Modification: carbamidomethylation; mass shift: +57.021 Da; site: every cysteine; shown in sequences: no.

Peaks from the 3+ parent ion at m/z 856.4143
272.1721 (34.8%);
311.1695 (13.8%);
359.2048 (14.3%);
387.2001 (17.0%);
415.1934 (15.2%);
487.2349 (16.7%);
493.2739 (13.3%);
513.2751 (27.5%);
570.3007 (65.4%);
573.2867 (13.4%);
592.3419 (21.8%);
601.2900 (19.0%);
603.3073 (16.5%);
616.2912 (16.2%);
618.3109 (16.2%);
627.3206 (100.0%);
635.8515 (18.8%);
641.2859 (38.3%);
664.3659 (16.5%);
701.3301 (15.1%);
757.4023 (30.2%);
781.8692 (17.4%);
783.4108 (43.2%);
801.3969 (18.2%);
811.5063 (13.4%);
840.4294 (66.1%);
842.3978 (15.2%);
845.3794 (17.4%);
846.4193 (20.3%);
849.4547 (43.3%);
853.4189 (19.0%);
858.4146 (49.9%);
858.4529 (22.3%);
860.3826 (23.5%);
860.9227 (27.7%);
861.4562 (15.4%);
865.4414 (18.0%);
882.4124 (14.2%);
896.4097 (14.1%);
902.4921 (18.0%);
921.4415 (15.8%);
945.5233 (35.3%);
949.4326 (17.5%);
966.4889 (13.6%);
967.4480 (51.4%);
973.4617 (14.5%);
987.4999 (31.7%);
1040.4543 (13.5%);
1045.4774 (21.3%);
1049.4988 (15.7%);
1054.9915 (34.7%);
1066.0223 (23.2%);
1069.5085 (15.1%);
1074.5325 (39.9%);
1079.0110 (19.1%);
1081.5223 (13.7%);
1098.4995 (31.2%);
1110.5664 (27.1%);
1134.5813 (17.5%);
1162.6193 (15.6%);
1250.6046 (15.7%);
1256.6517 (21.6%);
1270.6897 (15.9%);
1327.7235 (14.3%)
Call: AQNTPEPASAPANMLSFGGVGGPGSPR
ID confidence: confident, 99%
PTMs: none
Molecular formula: C109H171N33O37S
Bonds covered: 13 of 26
Assigned peaks:
272.1721 (34.8%) y2;
311.1695 (13.8%) internal VGGP;
359.2048 (14.3%) y3;
387.2001 (17.0%) a4;
415.1934 (15.2%) b4;
487.2349 (16.7%) ?;
493.2739 (13.3%) ?;
513.2751 (27.5%) y5;
570.3007 (65.4%) y6;
573.2867 (13.4%) ?;
592.3419 (21.8%) ?;
601.2900 (19.0%) ?;
603.3073 (16.5%) ?;
616.2912 (16.2%) ?;
618.3109 (16.2%) ?;
627.3206 (100.0%) y7;
635.8515 (18.8%) ?;
641.2859 (38.3%) b6;
664.3659 (16.5%) ?;
701.3301 (15.1%) ?;
757.4023 (30.2%) ?;
781.8692 (17.4%) ?;
783.4108 (43.2%) y9;
801.3969 (18.2%) ?;
811.5063 (13.4%) ?;
840.4294 (66.1%) y10;
842.3978 (15.2%) ?;
845.3794 (17.4%) ?;
846.4193 (20.3%) ?;
849.4547 (43.3%) ?;
853.4189 (19.0%) ?;
858.4146 (49.9%) ?;
858.4529 (22.3%) ?;
860.3826 (23.5%) ?;
860.9227 (27.7%) ?;
861.4562 (15.4%) ?;
865.4414 (18.0%) ?;
882.4124 (14.2%) ?;
896.4097 (14.1%) b9;
902.4921 (18.0%) ?;
921.4415 (15.8%) ?;
945.5233 (35.3%) ?;
949.4326 (17.5%) b10-H2O;
966.4889 (13.6%) ?;
967.4480 (51.4%) b10;
973.4617 (14.5%) ?;
987.4999 (31.7%) y11;
1040.4543 (13.5%) ?;
1045.4774 (21.3%) ?;
1049.4988 (15.7%) ?;
1054.9915 (34.7%) ?;
1066.0223 (23.2%) ?;
1069.5085 (15.1%) ?;
1074.5325 (39.9%) y12;
1079.0110 (19.1%) ?;
1081.5223 (13.7%) ?;
1098.4995 (31.2%) ?;
1110.5664 (27.1%) ?;
1134.5813 (17.5%) ?;
1162.6193 (15.6%) ?;
1250.6046 (15.7%) ?;
1256.6517 (21.6%) ?;
1270.6897 (15.9%) ?;
1327.7235 (14.3%) ?

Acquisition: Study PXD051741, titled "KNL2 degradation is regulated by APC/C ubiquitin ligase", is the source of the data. Taxon: Arabidopsis thaliana. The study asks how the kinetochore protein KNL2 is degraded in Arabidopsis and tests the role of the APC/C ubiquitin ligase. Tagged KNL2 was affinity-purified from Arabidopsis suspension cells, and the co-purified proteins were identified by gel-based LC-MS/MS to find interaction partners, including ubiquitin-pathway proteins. Conditions of this sample: extract: IgG bead affinity purification, in-gel tryptic digest. The peptides result from digestion with trypsin. Spectra from maXis.